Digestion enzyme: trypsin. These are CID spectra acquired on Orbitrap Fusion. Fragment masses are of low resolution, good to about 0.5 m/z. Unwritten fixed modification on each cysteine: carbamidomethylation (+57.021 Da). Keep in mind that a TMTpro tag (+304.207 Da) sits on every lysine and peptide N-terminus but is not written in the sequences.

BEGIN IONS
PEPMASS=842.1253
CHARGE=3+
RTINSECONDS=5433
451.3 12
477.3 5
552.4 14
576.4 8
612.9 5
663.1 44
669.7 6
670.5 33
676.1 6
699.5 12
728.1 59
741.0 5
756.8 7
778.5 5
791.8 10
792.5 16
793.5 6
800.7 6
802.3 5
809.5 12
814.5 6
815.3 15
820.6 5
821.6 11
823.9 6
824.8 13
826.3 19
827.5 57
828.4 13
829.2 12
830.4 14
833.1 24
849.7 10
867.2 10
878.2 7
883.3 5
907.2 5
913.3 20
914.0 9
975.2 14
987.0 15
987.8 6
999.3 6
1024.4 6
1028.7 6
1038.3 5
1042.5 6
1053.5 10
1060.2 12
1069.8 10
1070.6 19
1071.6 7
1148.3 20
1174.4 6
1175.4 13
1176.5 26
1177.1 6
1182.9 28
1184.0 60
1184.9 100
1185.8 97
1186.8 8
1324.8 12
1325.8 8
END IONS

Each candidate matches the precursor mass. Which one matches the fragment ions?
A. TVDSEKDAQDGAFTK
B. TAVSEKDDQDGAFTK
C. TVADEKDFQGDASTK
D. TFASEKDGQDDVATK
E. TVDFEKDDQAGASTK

Answer: B, TAVSEKDDQDGAFTK. Matching b and y ions: 12 for A, 22 for B, 8 for C, 5 for D and 5 for E.

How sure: 99%
Ion assignments: 451.3 is y1; 477.3 is b2; 552.4 is y2; 576.4 is b3; 612.9 is b6++; 670.5 is b7++; 699.5 is y3; 728.1 is b8++; 791.8 is b9++; 792.5 is b5; 793.5 is b5 isotope; 809.5 is y5-H2O; 827.5 is y5; 828.4 is y5 isotope; 849.7 is b10++; 867.2 is y10++; 878.2 is b11++; 975.2 is y12++; 987.0 is b13++; 1028.7 is b14-H2O++; 1053.5 is y7-NH3; 1060.2 is y14++; 1070.6 is y7; 1071.6 is y7 isotope